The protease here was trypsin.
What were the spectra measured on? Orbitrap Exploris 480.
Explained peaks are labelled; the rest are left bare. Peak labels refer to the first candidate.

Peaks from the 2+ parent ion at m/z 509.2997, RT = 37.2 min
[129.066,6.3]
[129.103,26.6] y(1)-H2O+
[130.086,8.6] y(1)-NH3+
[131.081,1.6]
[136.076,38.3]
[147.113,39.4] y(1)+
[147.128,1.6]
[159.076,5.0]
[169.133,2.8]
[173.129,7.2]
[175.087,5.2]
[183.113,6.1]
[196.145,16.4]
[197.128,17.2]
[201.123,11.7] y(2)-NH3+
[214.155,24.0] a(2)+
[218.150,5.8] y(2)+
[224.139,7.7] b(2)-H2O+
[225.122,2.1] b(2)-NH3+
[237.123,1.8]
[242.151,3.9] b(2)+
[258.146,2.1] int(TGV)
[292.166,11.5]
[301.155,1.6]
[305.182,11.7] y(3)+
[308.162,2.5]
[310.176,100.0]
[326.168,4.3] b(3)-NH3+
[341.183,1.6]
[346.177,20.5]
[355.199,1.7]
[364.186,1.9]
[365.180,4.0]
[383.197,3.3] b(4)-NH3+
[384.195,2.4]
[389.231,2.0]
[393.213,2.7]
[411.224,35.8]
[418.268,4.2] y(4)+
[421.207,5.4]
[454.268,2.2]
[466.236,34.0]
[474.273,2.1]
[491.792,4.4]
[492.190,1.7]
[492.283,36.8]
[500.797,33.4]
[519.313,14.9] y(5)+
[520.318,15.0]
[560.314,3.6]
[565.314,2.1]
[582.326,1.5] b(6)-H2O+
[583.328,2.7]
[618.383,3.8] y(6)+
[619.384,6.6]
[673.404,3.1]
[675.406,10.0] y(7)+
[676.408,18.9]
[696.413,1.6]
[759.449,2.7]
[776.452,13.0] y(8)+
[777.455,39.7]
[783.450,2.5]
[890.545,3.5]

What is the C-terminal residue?
K (lysine).

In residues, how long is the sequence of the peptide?
It has 10 residues.

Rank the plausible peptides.
QITGVTLSAK
Confidence in the match: 0.99